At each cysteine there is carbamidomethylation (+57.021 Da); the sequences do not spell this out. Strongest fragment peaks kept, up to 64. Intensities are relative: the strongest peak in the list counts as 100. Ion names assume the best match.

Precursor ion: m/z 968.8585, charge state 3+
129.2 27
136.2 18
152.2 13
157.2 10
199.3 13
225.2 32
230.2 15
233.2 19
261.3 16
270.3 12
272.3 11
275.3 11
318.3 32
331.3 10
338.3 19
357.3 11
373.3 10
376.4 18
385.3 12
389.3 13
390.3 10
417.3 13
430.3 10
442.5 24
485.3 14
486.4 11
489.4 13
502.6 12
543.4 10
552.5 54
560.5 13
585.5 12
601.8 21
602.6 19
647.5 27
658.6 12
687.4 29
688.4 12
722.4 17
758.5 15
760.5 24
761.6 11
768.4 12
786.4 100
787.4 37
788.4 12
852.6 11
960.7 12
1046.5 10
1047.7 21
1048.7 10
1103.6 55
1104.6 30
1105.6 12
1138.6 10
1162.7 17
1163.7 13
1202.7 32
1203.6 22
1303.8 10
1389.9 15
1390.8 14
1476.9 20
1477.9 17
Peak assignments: 275.3 y2; 376.4 y3; 489.4 y4; 560.5 y5; 647.5 y6; 760.5 y7; 960.7 y9; 1047.7 y10; 1162.7 y11; 1389.9 y14; 1476.9 y15; 225.2 b2; 338.3 b3; 485.3 b4; 687.4 b6; 786.4 b7; 442.5 b8(2+); 1046.5 b9; 1103.6 b10; 552.5 b10(2+); 1202.7 b11; 658.6 b12(2+); 129.2 y1-H2O; 768.4 b7-H2O; 601.8 b11(2+) or y18(3+); 758.5 b14(2+) or a7; 136.2 immonium Y; 688.4 b6 M+1; 761.6 y7 M+1; 787.4 b7 M+1; 1048.7 y10 M+1; 1104.6 b10 M+1; 1163.7 y11 M+1; 1203.6 b11 M+1; 1390.8 y14 M+1; 1477.9 y15 M+1
Ranking:
* SHLM(+15.99)SDVPYGVLLSGGLDSSIISAITKK [high]
Chemical formula: C128H214N32O42S | Monoisotopic mass: 2903.5314 Da | Precursor error: +7.7 ppm | Bonds covered: 21 of 27 | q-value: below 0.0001 | From protein: Asparagine synthetase B [glutamine-hydrolyzing] (asnB, P22106) | Neutral mass: 2903.554 Da

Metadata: Species of origin: Escherichia coli. Sample conditions: material: cell pellet; medium: Mueller-Hinton II broth; time: overnight culture. Peptides were produced with trypsin as the protease. Instrument: Orbitrap Fusion Lumos; fragmentation: HCD. Low-resolution MS/MS; allow 0.5 m/z on fragment masses.